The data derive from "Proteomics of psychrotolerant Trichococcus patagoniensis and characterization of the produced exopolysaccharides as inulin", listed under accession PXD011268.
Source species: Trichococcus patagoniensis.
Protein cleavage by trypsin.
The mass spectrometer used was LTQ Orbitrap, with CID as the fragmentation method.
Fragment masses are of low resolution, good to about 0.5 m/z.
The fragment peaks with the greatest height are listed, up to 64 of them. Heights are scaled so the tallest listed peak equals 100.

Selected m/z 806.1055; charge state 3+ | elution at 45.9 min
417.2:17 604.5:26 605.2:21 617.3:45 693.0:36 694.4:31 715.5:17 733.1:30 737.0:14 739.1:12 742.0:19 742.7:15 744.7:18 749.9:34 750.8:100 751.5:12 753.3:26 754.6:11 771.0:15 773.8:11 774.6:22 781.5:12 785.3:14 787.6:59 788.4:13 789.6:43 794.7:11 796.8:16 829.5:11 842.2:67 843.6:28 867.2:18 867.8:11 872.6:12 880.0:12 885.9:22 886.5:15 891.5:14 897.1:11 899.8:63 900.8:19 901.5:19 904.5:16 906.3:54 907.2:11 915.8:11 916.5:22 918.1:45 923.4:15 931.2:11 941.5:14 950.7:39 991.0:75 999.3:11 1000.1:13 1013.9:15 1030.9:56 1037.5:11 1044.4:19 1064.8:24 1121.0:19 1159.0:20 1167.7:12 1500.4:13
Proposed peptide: ISQYIQGQIQNNLEGITVELR
Chance of being right: 90%
Molecular formula: C105H174N30O35 | Calculated mass: 2415.2758 Da | Precursor mass error: +7.8 ppm | Matched intensity: 43% | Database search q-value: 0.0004 | Neutral mass: 2415.295 Da
Fragment ions:
417.2  y3
605.2  b5
617.3  y5
693.0  y12^2
694.4  b12^2
733.1  b6
742.0  b13-H2O^2
749.9  y13^2
750.8  b13^2
787.6  y7
788.4  y7 13C
842.2  y15^2
891.5  b16-H2O^2
906.3  y16^2
916.5  y8
918.1  b8
950.7  b17^2
1044.4  y18^2